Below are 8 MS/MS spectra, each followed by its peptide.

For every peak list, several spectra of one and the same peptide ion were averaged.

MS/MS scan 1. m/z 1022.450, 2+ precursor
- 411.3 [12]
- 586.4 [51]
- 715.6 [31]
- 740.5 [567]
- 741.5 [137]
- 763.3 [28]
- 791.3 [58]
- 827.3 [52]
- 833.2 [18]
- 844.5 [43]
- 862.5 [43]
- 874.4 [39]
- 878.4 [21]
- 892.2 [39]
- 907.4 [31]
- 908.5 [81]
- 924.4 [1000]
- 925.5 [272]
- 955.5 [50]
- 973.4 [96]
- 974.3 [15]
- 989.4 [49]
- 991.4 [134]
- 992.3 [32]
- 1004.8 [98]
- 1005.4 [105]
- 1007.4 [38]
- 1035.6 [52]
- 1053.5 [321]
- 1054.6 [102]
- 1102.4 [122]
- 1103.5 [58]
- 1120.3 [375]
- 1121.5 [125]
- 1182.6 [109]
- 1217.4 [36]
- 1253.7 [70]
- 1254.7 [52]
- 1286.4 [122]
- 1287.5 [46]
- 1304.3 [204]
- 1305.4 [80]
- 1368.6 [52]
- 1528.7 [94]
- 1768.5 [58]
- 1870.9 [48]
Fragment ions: 586.4 y5, 740.5 y7, 827.3 y8, 924.4 y9, 1053.5 y10, 1182.6 y11, 1253.7 y12, 1368.6 y13, 1528.7 y14, 908.5 y17++, 791.3 b7, 862.5 b8, 991.4 b9, 1120.3 b10, 1217.4 b11, 1304.3 b12, 1768.5 b17, 907.4 y9-NH3, 1035.6 y10-H2O, 844.5 b8-H2O, 973.4 b9-H2O, 1102.4 b10-H2O, 1286.4 b12-H2O, 763.3 a7, 741.5 y7 13C, 925.5 y9 13C, 992.3 b9 13C, 1054.6 y10 13C, 1103.5 b10-H2O 13C, 1121.5 b10 13C, 1254.7 y12 13C, 1287.5 b12-H2O 13C, 1305.4 b12 13C
Rank 1: IDSAEC[Carbamidomethyl]DAEEPSPGPNVTR
Reliability: almost certain, 99%
Mods: carbamidomethylation on C6
Molecular formula: C82H130N24O35S
Calculated monoisotopic mass: 2042.8851 Da
Taxon: Schizosaccharomyces pombe

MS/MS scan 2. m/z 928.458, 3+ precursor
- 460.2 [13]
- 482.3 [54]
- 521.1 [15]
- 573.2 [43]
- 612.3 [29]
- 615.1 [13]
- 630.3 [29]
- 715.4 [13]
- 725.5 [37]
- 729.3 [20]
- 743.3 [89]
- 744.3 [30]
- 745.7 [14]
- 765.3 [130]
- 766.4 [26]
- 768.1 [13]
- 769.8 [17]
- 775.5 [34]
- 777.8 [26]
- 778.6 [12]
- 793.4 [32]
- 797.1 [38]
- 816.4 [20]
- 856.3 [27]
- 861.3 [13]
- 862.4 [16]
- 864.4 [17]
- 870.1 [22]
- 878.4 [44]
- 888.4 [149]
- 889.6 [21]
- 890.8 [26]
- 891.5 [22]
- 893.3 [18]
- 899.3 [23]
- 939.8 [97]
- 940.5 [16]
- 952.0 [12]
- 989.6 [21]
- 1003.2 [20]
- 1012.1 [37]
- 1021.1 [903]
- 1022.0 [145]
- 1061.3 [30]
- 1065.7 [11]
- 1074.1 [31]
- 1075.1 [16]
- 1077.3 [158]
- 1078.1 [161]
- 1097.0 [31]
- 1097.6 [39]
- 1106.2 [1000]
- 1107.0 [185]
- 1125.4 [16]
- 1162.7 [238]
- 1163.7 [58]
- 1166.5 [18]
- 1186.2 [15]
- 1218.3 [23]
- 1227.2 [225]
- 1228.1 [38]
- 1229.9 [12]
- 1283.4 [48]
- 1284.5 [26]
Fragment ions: 482.3 y4, 765.3 y7, 890.8 y16++, 939.8 y17++, 1021.1 y18++, 1077.3 y19++, 1106.2 y20++, 1162.7 y21++, 1227.2 y22++, 573.2 b5, 630.3 b6, 743.3 b7, 612.3 b6-H2O, 888.4 b8-H2O, 744.3 b7 13C, 766.4 y7 13C, 889.6 b8-H2O 13C
Rank 1: GC[Carbamidomethyl]IELGLYPNINNTVNM[Oxidation]VPADHVAR
Reliability: almost certain, 99%
Mods: carbamidomethylation on C2 and oxidation on M17
Molecular formula: C119H191N35O38S2
Calculated monoisotopic mass: 2782.3531 Da
Taxon: Schizosaccharomyces pombe

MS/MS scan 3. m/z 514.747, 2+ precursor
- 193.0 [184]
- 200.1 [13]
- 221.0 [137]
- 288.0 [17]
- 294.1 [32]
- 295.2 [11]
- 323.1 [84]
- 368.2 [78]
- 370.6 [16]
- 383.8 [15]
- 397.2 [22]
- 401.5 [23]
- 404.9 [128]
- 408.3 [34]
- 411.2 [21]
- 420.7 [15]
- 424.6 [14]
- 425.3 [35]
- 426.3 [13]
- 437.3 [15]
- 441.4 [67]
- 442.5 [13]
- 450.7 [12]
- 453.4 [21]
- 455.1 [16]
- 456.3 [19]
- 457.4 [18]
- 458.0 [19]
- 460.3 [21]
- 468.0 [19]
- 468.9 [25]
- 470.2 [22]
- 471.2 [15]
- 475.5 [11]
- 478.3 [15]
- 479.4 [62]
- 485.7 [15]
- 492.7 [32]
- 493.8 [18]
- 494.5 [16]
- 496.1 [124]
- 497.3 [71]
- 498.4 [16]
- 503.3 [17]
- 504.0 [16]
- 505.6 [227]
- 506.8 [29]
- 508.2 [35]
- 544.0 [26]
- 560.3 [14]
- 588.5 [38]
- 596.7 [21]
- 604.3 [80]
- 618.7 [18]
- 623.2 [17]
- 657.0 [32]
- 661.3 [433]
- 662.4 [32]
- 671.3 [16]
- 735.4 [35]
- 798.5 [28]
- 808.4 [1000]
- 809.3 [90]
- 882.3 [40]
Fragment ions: 294.1 y2, 441.4 y3, 604.3 y4, 661.3 y5, 808.4 y6, 404.9 y6++, 221.0 b2, 368.2 b3, 425.3 b4, 735.4 b6, 882.3 b7, 193.0 a2, 397.2 a4, 505.6 prec-H2O++, 426.3 b4 13C, 442.5 y3 13C, 662.4 y5 13C, 809.3 y6 13C
Rank 1: GYFGYFFK
Reliability: almost certain, 99%
Mods: none
Molecular formula: C55H65N9O11
Calculated monoisotopic mass: 1027.4804 Da
Taxon: Schizosaccharomyces pombe

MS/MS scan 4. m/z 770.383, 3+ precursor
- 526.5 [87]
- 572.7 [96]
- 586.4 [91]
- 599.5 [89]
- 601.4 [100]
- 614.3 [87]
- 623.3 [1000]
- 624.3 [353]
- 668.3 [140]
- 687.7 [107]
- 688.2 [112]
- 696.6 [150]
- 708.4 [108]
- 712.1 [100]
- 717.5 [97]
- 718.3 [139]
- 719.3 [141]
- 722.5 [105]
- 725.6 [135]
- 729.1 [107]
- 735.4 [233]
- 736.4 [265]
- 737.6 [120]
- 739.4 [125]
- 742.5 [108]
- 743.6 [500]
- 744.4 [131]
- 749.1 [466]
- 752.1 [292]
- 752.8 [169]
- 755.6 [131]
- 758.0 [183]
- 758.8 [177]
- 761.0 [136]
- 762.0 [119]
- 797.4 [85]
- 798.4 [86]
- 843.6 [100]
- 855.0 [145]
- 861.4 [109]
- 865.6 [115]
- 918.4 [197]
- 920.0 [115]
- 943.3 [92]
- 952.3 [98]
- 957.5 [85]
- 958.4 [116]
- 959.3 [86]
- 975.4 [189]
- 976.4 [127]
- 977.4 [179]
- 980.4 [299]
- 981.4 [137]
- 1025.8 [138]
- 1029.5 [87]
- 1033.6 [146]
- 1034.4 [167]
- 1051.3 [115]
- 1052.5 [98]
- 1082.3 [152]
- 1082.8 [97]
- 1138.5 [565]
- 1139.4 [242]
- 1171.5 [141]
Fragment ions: 623.3 y5, 736.4 y6, 980.4 y8, 1138.5 y10, 798.4 y14++, 855.0 y15++, 1033.6 y18++, 861.4 b7, 975.4 b8, 1171.5 b10, 586.4 b10++, 958.4 b8-NH3, 624.3 y5 13C, 737.6 y6 13C, 959.3 b8-NH3 13C, 976.4 b8 13C, 981.4 y8 13C, 1139.4 y10 13C
Rank 1: DKLDELM[Oxidation]NPVSADEIPEHLK
Reliability: almost certain, 99%
Mods: oxidation on M7
Molecular formula: C99H161N25O36S
Calculated monoisotopic mass: 2308.1257 Da
Taxon: Schizosaccharomyces pombe

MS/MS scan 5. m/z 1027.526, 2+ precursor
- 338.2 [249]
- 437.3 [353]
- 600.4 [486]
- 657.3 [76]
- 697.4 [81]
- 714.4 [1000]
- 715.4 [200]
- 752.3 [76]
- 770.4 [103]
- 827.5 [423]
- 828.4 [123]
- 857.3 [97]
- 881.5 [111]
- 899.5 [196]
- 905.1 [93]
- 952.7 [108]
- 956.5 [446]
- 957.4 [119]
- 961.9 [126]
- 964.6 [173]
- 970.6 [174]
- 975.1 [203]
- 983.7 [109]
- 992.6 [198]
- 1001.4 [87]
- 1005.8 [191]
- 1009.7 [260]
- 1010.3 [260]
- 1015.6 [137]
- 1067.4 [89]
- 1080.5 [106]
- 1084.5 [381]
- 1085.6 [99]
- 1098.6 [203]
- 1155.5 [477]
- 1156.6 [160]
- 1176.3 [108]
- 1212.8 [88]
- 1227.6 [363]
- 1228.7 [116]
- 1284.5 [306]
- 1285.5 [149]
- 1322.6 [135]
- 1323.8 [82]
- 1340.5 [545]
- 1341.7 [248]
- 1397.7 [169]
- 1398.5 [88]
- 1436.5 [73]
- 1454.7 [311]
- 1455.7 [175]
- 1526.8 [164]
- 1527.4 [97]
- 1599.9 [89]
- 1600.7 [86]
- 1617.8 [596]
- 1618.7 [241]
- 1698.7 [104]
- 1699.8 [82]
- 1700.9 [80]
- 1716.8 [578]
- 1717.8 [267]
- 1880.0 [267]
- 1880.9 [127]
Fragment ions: 338.2 y2, 437.3 y3, 600.4 y4, 714.4 y5, 827.5 y6, 956.5 y7, 1084.5 y8, 1155.5 y9, 1284.5 y10, 1397.7 y11, 1526.8 y12, 657.3 b6, 770.4 b7, 899.5 b8, 970.6 b9, 1098.6 b10, 1227.6 b11, 1454.7 b13, 1617.8 b14, 1716.8 b15, 1880.0 b16, 697.4 y5-NH3, 752.3 b7-H2O, 881.5 b8-H2O, 1080.5 b10-H2O, 1322.6 b12-H2O, 1599.9 b14-H2O, 715.4 y5 13C, 828.4 y6 13C, 957.4 y7 13C, 1085.6 y8 13C, 1156.6 y9 13C, 1228.7 b11 13C, 1285.5 y10 13C, 1398.5 y11 13C, 1455.7 b13 13C, 1618.7 b14 13C, 1717.8 b15 13C, 1880.9 b16 13C
Rank 1: IDSLVELEAQEINYVYR
Reliability: almost certain, 99%
Mods: none
Molecular formula: C92H144N22O31
Calculated monoisotopic mass: 2053.0368 Da
Taxon: Schizosaccharomyces pombe

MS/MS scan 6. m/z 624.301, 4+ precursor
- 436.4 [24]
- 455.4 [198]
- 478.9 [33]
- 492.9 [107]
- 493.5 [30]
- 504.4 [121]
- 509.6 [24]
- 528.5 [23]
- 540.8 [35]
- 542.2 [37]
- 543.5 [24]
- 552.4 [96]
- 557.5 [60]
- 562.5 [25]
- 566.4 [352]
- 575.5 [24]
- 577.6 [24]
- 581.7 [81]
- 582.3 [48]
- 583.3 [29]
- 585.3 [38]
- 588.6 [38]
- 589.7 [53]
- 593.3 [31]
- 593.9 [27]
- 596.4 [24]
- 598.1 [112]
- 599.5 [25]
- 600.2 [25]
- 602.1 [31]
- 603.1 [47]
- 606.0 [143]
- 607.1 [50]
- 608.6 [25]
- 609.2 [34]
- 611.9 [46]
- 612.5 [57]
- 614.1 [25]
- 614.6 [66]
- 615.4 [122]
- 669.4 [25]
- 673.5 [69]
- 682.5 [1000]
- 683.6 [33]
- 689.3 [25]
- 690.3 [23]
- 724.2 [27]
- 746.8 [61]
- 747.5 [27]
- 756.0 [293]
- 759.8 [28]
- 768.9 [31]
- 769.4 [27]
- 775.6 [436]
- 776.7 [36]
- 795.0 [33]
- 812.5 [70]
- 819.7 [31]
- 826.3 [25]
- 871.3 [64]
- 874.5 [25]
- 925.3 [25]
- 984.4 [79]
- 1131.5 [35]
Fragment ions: 874.5 y7, 682.5 y12++, 455.4 y12+++, 756.0 y13++, 504.4 y13+++, 775.6 y20+++, 724.2 b7, 871.3 b8, 492.9 b9++, 1131.5 b10, 566.4 b10++, 606.0 b11-H2O++
Rank 1: GLSHDDVFLFPTGM[Oxidation]SAIYNTHR
Reliability: highly likely, 90%
Mods: oxidation on M14
Molecular formula: C111H164N30O34S
Calculated monoisotopic mass: 2493.1747 Da
Taxon: Schizosaccharomyces pombe

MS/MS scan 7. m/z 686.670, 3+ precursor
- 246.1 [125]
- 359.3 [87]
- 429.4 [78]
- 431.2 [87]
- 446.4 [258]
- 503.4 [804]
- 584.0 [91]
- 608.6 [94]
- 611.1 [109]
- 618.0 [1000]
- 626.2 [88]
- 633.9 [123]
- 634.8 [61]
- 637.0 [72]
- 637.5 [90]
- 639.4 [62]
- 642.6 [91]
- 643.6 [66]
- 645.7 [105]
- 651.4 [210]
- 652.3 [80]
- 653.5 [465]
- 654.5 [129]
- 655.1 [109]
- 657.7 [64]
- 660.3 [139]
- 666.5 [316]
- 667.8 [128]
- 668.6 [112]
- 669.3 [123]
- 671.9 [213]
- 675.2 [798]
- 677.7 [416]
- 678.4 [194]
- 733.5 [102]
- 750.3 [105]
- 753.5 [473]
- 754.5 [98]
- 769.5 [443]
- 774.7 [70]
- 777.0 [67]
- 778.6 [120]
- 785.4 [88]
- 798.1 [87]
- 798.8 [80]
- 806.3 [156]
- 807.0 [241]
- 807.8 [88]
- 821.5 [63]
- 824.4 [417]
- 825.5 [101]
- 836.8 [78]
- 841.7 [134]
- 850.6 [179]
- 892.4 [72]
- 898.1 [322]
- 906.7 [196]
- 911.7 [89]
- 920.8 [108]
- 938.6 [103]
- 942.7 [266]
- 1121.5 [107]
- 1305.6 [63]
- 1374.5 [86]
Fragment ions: 246.1 y2, 359.3 y3, 446.4 y4, 503.4 y5, 666.5 y6, 753.5 y7, 824.4 y8, 584.0 y11++, 655.1 y13++, 920.8 y18++, 637.5 b6, 750.3 b7, 821.5 b8, 892.4 b9, 1121.5 b11, 618.0 b12++, 1305.6 b13, 653.5 b13++, 778.6 b15++, 807.0 b16++, 850.6 b17++, 942.7 b19++, 429.4 y4-NH3, 911.7 y18-H2O++, 769.5 b15-H2O++, 798.1 b16-H2O++, 841.7 b17-H2O++, 898.1 b18-H2O++, 754.5 y7 13C, 825.5 y8 13C
Rank 1: FADGVM[Oxidation]IAADNLASYGSLAR
Reliability: almost certain, 99%
Mods: oxidation on M6
Molecular formula: C89H140N24O30S
Calculated monoisotopic mass: 2056.9888 Da
Taxon: Schizosaccharomyces pombe

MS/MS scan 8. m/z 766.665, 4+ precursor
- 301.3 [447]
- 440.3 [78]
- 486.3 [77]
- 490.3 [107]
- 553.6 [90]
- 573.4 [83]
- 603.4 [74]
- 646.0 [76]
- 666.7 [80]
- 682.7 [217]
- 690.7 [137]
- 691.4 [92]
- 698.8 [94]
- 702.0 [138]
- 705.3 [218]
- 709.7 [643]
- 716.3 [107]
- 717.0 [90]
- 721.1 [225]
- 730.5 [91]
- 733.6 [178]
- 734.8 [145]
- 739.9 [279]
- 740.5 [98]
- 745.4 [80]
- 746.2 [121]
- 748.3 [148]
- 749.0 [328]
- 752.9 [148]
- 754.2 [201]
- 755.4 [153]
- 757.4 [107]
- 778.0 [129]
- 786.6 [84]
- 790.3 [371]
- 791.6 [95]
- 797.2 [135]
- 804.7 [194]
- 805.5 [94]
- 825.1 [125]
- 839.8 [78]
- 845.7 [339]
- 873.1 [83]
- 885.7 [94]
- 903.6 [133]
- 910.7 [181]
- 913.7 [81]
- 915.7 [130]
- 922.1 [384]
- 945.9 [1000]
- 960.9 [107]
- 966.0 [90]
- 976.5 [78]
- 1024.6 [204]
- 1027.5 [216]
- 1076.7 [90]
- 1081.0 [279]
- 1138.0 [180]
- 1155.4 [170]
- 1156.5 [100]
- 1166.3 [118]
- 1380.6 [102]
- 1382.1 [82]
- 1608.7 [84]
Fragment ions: 301.3 y3, 486.3 y5, 573.4 y6, 733.6 y7, 790.3 y8, 903.6 y9, 778.0 y15++, 913.7 y27+++, 945.9 y28+++, 1024.6 b20++, 1081.0 b21++, 1138.0 b22++, 1166.3 b23++, 716.3 y7-NH3
Rank 1: EVPSGDINLESAIALVKPTILLGC[Carbamidomethyl]SGQPGK
Reliability: highly likely, 90%
Mods: carbamidomethylation on C24
Molecular formula: C134H227N35O44S
Calculated monoisotopic mass: 3062.6322 Da
Taxon: Schizosaccharomyces pombe

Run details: Material from Schizosaccharomyces pombe was analysed. Precursors were fragmented using CID. Low-resolution MS/MS; allow 0.5 m/z on fragment masses.